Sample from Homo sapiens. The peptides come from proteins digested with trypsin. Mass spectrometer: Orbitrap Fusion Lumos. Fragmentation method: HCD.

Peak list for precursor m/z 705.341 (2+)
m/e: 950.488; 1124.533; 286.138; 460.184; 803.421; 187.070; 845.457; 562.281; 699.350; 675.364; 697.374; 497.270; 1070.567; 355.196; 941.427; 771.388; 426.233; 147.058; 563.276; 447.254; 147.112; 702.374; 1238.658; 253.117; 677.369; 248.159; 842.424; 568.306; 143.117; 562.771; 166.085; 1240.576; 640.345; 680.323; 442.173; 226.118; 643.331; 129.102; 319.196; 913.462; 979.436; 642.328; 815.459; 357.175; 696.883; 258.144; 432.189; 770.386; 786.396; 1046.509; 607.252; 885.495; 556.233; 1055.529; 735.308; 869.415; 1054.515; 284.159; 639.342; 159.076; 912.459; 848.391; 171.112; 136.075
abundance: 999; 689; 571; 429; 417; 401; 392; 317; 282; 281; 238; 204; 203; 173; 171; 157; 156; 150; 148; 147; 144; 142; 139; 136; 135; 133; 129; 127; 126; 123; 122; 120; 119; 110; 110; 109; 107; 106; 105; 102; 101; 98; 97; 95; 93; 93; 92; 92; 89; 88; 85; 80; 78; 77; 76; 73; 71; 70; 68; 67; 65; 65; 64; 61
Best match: (+57.02)-DGVMFQIDQATK [0.55] or DGVM(+57.02)FQIDQATK [0.15] or other [0.30]
The doubt is over which residue is modified.
Observed mass: 1408.667 Da
Interpreted peaks, taking the likeliest candidate: y(8) (950.488), b(4) (460.184), y(7) (803.421), y(5) (562.281), y(6) (675.364), y(4) (447.254), y(1) (147.112), y(2) (248.159), b(4)-H2O (442.173), y(1)-H2O (129.102), y(3) (319.196), internal QID (357.175), a(4) (432.189), y(7)-NH3 (786.396), b(5) (607.252), b(6) (735.308), b(7) (848.391)